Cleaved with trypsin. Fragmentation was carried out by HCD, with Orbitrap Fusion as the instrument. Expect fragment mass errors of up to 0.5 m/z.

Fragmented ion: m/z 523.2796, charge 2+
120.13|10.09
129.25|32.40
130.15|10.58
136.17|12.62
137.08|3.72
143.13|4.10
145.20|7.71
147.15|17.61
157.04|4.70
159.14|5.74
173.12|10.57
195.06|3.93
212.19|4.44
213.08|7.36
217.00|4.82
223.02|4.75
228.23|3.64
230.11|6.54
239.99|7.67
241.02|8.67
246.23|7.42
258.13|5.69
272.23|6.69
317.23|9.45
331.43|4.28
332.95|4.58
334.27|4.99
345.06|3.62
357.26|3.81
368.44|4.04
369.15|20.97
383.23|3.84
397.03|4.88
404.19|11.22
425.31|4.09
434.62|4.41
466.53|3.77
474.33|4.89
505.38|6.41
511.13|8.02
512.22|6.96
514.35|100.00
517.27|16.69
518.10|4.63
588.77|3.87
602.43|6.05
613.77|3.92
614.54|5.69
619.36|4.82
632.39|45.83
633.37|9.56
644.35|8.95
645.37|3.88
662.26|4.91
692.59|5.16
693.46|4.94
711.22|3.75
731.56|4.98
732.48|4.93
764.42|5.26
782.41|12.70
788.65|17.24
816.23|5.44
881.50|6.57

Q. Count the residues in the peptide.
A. 10 residues in total.

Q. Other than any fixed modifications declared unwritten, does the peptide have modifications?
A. Modifications to report: none.

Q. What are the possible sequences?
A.
* QEGVDLSAVK (0.99)

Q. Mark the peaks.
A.
514.35  parent-H2O^2
632.39  y6
129.25  y1-H2O
147.15  y1
788.65  y8
517.27  y5
782.41  b8-H2O
404.19  y4
633.37  y6 M+1
317.23  y3
241.02  b2-NH3
246.23  y2
881.50  b9-H2O
230.11  a2
258.13  b2
518.10  y5 M+1
228.23  y2-H2O

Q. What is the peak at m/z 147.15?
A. What appears at m/z 147.15 is y1, namely the last residue (K), charge 1+.

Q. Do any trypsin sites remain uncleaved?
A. No site was missed.

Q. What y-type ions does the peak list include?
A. y1, y2, y3, y4, y5, y6 and y8.

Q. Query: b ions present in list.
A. b2.